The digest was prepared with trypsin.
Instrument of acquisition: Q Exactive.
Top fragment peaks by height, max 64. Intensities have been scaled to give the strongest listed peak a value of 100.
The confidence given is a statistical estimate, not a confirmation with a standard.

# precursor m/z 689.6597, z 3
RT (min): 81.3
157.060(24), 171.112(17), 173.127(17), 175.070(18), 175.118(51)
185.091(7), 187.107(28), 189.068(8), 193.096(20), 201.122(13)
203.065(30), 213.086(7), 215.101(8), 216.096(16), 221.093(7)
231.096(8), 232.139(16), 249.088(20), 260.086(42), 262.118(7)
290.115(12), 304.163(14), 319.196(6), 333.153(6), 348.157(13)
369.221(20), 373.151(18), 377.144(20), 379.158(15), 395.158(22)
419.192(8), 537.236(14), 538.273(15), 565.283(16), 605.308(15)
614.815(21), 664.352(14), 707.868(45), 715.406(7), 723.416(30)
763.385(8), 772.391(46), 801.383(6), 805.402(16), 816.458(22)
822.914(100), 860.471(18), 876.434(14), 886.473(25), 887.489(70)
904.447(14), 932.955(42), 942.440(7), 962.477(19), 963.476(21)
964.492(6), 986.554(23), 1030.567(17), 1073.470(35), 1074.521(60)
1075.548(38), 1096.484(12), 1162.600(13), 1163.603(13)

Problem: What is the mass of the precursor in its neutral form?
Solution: Computed: 2065.957 Da. Method: (m/z − 1.00728) × 3.

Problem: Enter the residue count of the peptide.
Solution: The peptide has 19 residues.

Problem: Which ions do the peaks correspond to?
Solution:
y1 +R	175.118
y10^2	565.283
y11^2 +V	614.815
y12^2 +V	664.352
y13^2 +S	707.868
y14^2 +E	772.391
y15^2 +T	822.914
y16^2 +Y	904.447
y17^2 +G	932.955
b2 +SD	203.065
b3 +G	260.086
y8-NH3	942.440
y14-H2O^2	763.385
a2	175.070

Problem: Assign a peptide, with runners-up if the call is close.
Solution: SDGYTESVVGLGNINDRDR
Assignment confidence: 0.99

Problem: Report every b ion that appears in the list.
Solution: b2 and b3.

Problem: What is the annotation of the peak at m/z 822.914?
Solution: Assignment for m/z 822.914: y15^2, i.e. the last 15 residues (TESVVGLGNINDRDR), charge 2+.